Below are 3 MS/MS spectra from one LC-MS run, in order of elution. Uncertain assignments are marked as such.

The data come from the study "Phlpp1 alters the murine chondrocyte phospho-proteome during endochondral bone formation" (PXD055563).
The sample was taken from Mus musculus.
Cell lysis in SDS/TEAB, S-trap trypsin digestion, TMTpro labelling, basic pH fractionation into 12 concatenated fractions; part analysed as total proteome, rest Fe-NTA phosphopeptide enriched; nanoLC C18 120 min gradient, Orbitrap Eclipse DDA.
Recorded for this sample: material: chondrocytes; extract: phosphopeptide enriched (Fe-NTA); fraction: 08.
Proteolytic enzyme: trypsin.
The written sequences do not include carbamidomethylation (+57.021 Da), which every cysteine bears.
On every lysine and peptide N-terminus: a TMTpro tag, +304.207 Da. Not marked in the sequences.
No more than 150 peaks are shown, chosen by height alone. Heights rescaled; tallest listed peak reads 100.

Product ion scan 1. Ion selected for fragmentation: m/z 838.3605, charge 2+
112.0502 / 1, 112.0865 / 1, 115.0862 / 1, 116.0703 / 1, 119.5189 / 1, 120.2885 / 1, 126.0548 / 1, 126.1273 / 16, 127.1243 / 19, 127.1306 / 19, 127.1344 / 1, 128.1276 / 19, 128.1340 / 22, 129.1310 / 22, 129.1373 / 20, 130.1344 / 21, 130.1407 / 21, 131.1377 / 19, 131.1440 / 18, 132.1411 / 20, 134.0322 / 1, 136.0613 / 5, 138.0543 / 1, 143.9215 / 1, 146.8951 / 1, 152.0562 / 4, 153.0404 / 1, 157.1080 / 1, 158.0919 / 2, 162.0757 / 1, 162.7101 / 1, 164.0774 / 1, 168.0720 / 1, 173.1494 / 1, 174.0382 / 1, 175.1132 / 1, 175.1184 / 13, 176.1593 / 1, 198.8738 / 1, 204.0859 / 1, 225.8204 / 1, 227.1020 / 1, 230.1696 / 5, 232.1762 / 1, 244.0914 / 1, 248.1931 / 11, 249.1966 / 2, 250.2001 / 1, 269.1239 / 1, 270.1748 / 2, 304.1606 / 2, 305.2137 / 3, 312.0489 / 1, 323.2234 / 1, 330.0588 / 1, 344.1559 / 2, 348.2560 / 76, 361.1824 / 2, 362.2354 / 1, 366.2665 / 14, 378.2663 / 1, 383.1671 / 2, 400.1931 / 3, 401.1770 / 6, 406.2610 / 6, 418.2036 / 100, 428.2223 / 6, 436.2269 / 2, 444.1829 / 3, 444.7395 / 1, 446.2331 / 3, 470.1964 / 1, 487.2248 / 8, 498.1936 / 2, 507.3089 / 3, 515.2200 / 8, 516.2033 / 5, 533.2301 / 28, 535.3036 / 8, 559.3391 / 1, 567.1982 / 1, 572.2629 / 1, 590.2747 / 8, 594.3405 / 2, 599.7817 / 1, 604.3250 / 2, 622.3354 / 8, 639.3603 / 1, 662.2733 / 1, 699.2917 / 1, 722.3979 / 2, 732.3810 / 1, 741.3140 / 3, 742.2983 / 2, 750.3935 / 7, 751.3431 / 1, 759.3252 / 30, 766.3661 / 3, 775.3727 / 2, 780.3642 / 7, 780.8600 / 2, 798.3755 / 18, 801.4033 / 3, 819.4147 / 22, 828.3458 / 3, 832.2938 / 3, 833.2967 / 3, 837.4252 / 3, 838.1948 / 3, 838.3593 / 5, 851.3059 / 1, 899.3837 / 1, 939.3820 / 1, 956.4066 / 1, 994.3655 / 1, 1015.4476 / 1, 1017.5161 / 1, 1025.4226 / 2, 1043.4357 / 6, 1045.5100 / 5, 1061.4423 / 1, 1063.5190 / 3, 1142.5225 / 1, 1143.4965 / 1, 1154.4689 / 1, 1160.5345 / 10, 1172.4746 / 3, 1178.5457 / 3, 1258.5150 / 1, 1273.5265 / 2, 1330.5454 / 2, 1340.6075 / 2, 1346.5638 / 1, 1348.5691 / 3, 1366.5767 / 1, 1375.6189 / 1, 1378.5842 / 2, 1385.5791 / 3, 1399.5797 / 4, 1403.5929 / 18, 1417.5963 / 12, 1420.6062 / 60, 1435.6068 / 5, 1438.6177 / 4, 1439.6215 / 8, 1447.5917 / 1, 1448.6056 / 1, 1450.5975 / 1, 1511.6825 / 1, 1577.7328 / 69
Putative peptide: TESQS(+79.97)PEN(+0.98)GGER - probable
Modifications: phosphorylation on S5 and deamidation on N8; Calculated monoisotopic mass: 1674.7059 Da; Cleavages seen: 11 of 11
Ions assigned: 112.0865 [R-NH3 immonium], 126.1273 [reporter], 127.1243 [reporter], 127.1306 [reporter], 127.1344 [reporter], 128.1276 [reporter], 128.1340 [reporter], 129.1310 [reporter], 129.1373 [reporter], 130.1344 [reporter], 130.1407 [reporter], 131.1377 [reporter], 131.1440 [reporter], 132.1411 [reporter], 157.1080 [y1-H2O], 158.0919 [y1-NH3], 175.1184 [y1], 227.1020 [internal PE], 244.0914 [internal GGE], 304.1606 [y2], 305.2137 [whole tag], 344.1559 [y3-NH3], 361.1824 [y3], 378.2663 [a1], 400.1931 [y4-H2O], 401.1770 [y4-NH3], 406.2610 [b1], 418.2036 [y4], 507.3089 [a2], 515.2200 [y5-H2O], 516.2033 [y5-NH3], 533.2301 [y5], 535.3036 [b2], 594.3405 [a3], 604.3250 [b3-H2O], 622.3354 [b3], 662.2733 [y6], 722.3979 [a4], 732.3810 [b4-H2O], 741.3140 [y7-H2O], 742.2983 [y7-NH3], 750.3935 [b4], 759.3252 [y7], 819.4147 [b5-H3PO4], 828.3458 [y8-H3PO4], 838.3593 [precursor++], 899.3837 [b5-H2O], 956.4066 [y9-H3PO4], 1043.4357 [y10-H3PO4], 1045.5100 [b7-H3PO4], 1143.4965 [b7], 1160.5345 [b8-H3PO4], 1172.4746 [y11-H3PO4], 1258.5150 [b8]

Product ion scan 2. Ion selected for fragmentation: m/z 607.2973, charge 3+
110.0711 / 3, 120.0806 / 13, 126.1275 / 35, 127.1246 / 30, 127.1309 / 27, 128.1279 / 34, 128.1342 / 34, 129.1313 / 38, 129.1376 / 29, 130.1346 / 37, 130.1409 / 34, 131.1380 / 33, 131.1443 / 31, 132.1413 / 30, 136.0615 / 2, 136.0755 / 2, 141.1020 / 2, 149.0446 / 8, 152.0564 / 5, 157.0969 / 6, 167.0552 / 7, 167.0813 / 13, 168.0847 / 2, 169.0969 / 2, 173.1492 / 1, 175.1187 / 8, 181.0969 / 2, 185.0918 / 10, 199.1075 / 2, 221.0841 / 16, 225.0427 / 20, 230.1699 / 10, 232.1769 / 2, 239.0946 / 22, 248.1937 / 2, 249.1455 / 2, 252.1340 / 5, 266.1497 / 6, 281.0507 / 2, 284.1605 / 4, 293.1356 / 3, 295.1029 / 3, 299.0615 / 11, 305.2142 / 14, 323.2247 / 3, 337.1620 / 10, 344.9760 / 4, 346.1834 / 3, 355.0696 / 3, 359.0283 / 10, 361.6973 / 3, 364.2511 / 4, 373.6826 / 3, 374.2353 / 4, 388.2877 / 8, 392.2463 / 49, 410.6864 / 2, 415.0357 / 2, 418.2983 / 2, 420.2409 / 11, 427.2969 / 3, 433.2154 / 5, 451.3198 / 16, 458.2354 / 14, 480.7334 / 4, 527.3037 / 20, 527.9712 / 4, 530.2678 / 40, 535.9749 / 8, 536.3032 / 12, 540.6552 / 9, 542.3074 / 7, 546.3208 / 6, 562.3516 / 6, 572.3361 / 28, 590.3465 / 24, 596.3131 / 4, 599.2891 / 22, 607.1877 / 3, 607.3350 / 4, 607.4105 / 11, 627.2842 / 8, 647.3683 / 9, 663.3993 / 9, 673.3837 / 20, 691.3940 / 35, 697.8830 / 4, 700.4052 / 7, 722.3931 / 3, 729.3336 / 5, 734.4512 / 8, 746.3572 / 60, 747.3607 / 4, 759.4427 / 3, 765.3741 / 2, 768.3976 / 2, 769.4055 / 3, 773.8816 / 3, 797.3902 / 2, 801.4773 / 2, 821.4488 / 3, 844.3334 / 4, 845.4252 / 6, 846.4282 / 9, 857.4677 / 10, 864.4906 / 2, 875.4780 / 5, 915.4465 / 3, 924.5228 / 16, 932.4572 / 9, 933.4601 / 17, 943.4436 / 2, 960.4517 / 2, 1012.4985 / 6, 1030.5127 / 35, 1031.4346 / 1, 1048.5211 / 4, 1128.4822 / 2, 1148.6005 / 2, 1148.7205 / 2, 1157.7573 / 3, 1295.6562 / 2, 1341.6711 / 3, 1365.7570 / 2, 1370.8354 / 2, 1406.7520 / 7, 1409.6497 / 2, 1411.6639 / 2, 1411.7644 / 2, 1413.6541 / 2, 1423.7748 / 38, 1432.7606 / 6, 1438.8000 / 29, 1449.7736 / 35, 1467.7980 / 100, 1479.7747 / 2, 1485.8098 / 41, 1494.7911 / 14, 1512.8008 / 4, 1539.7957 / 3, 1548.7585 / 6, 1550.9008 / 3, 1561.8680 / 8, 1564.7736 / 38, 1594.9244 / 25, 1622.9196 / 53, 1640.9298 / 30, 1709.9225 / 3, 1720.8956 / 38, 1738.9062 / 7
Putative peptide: SPTTPSVFS(+79.97)PSGNR at M+2 - secure
Modifications: phosphorylation on S9; Calculated monoisotopic mass: 1816.8681 Da; Cleavages seen: 9 of 13
Ions assigned: 120.0806 [F immonium], 126.1275 [reporter], 127.1246 [reporter], 127.1309 [reporter], 128.1279 [reporter], 128.1342 [reporter], 129.1313 [reporter], 129.1376 [reporter], 130.1346 [reporter], 130.1409 [reporter], 131.1380 [reporter], 131.1443 [reporter], 132.1413 [reporter], 175.1187 [y1], 266.1497 [internal PSV-H2O], 284.1605 [internal PSV], 305.2142 [whole tag], 346.1834 [y3], 364.2511 [a1], 373.6826 [y7-H3PO4++], 392.2463 [b1], 433.2154 [y4], 530.2678 [y5], 562.3516 [a3], 572.3361 [b3-H2O], 590.3465 [b3], 599.2891 [y6-H3PO4], 663.3993 [a4], 673.3837 [b4-H2O], 691.3940 [b4], 746.3572 [y7-H3PO4], 747.3607 [y7-H3PO4 isotope], 844.3334 [y7], 845.4252 [y8-H3PO4], 846.4282 [y8-H3PO4 isotope], 857.4677 [b6-H2O], 875.4780 [b6], 932.4572 [y9-H3PO4], 933.4601 [y9-H3PO4 isotope]

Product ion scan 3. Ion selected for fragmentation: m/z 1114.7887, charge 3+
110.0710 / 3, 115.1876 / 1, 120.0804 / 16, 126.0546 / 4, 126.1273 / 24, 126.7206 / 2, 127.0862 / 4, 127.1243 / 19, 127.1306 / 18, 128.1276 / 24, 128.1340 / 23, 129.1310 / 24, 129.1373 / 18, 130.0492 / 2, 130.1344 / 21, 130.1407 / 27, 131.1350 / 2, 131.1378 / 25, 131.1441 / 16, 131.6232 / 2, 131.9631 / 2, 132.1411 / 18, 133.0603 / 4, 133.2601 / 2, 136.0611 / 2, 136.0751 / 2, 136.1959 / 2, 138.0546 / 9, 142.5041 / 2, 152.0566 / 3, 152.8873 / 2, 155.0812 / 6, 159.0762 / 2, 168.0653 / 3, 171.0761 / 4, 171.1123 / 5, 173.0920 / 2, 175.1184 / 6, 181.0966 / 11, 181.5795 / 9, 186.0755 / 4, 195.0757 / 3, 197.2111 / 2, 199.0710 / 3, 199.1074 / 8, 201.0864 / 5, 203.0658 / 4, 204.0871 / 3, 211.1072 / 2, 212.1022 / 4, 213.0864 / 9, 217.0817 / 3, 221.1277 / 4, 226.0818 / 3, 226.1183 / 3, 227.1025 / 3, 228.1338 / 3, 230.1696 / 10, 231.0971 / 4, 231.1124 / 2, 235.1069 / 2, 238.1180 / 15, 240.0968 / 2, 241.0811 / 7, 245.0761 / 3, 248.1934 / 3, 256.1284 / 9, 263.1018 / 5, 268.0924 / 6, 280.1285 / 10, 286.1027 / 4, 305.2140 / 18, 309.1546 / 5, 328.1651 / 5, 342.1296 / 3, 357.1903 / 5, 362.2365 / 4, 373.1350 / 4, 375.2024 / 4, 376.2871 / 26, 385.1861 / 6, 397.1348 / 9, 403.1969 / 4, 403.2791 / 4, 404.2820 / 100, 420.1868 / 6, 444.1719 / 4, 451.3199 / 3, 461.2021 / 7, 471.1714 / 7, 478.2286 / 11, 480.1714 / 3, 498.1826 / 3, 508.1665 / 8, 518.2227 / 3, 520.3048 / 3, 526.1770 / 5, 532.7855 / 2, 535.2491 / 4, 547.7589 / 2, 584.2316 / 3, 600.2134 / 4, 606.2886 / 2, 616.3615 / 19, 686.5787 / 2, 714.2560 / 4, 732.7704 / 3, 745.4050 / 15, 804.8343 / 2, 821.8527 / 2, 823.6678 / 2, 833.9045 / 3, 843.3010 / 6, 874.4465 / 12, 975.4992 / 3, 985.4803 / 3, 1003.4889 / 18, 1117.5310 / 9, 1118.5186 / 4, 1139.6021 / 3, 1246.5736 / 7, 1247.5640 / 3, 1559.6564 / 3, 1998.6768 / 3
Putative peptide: VPDEEENEESDTETSTSDS(+79.97)AAEAGPTFN - outside chance; alternatively VPDEEENEESDTETSTS(+79.97)DSAAEAGPTFN - outside chance; alternatively VPDEEENEESDTETS(+79.97)TSDSAAEAGPTFN - outside chance; alternatively VPDEEENEES(+79.97)DTETSTSDSAAEAGPTFN - outside chance
Ions assigned for the first candidate: 120.0804 [F immonium], 126.1273 [reporter], 127.0862 [internal GP-CO], 127.1243 [reporter], 127.1306 [reporter], 128.1276 [reporter], 128.1340 [reporter], 129.1310 [reporter], 129.1373 [reporter], 130.1344 [reporter], 130.1407 [reporter], 131.1350 [reporter], 131.1378 [reporter], 131.1441 [reporter], 132.1411 [reporter], 155.0812 [internal GP], 171.1123 [internal PT-CO], 173.0920 [internal AE-CO], 181.0966 [internal PT-H2O], 199.0710 [internal ES-H2O], 199.1074 [internal PT], 201.0864 [internal AE], 203.0658 [internal SD], 213.0864 [internal PD], 217.0817 [internal ES], 226.1183 [internal AGP], 231.0971 [internal TE], 238.1180 [internal GPT-H2O], 245.0761 [internal DE], 256.1284 [internal GPT], 263.1018 [y2-NH3], 280.1285 [y2], 305.2140 [whole tag], 342.1296 [internal PDE], 373.1350 [internal EEN], 376.2871 [a1], 403.1969 [internal GPTF], 404.2820 [b1], 461.2021 [y4-NH3], 471.1714 [internal PDEE], 478.2286 [y4], 518.2227 [y5-NH3], 535.2491 [y5], 600.2134 [internal PDEEE], 606.2886 [y6], 616.3615 [b3], 714.2560 [internal PDEEEN], 745.4050 [b4], 874.4465 [b5], 975.4992 [a6], 985.4803 [b6-H2O], 1003.4889 [b6], 1117.5310 [b7], 1246.5736 [b8], 1559.6564 [b11-H2O]